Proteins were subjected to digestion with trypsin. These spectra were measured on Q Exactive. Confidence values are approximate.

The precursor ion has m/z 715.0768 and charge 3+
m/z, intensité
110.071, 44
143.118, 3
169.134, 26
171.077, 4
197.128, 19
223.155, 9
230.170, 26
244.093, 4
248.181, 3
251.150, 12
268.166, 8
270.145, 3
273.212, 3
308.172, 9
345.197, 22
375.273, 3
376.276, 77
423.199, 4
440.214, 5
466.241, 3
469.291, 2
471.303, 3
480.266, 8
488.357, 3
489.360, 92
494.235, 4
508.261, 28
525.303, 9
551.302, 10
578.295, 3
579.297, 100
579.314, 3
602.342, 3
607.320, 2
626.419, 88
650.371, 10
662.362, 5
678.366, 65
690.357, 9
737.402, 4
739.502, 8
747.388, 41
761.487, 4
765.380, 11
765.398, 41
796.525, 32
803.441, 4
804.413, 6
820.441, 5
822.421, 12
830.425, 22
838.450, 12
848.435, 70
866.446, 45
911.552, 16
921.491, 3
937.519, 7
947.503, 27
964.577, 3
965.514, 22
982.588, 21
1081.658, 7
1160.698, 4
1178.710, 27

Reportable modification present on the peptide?
Yes. Modification(s): a TMT 6/10/11-plex tag on the N-terminus and a TMT 6/10/11-plex tag on K16.

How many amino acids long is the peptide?
Peptide length = 16 residues.

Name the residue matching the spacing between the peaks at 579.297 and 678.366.
Measured gap 99.069 versus residue mass 99.068: a match to valine (V).

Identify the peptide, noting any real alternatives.
1. (tmt)-DYAVSTVPVADGLHLK(tmt) (prob. 99%)

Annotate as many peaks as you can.
376.276 y1, 489.360 y2, 626.419 y3, 739.502 y4, 796.525 y5, 911.552 y6, 982.588 y7, 1081.658 y8, 1178.710 y9, 345.197 b1, 508.261 b2, 579.297 b3, 678.366 b4, 765.398 b5, 866.446 b6, 965.514 b7, 964.577 y7-H2O, 1160.698 y9-H2O, 747.388 b5-H2O, 848.435 b6-H2O, 947.503 b7-H2O, 480.266 a2, 551.302 a3, 650.371 a4, 737.402 a5, 838.450 a6, 937.519 a7, 169.134 int. VP-CO, 197.128 int. VP, 223.155 int. LH-CO, 244.093 int. ADG, 251.150 int. LH, 268.166 int. PVA, 308.172 int. GLH, 423.199 int. DGLH, 440.214 int. PVADG, 110.071 immonium H, 230.170 intact tag

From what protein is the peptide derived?
N(G),N(G)-dimethylarginine dimethylaminohydrolase 1 (DDAH1, O94760), residues 160 to 175.

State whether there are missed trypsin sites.
Missed sites: 0.

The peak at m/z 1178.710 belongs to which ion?
The peak at m/z 1178.710 is assigned to y9, which represents the last 9 residues (PVADGLHLK), charge 1+.

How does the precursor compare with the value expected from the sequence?
The m/z should be 715.0770 in theory, so the error is -0.2 ppm.